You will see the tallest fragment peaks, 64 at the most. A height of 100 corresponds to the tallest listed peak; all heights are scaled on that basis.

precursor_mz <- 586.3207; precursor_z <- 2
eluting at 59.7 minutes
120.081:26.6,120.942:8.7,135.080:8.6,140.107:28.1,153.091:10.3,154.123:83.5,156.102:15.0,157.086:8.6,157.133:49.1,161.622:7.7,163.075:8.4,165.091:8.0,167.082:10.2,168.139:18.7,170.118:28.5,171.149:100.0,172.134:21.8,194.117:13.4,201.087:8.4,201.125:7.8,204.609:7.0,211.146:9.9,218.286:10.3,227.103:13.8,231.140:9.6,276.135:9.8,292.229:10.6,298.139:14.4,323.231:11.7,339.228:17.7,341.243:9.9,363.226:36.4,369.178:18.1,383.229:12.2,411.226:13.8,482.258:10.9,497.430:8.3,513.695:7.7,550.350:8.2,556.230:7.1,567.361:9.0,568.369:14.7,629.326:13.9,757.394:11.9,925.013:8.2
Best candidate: APEALFAPSVLG [tentative, 60%]
Fragment ions:
imm. F: 120.08
b3: 298.14
b4: 369.18
b5: 482.26
b6: 629.33

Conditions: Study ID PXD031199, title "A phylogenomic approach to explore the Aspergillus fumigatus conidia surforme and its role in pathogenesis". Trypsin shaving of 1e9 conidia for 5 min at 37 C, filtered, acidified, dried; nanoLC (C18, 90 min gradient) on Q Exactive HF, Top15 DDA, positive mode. Sample conditions: material: conidial surface peptides (trypsin shaving); medium: potato dextrose agar. The protease used was trypsin. The peptides were measured on Q Exactive HF.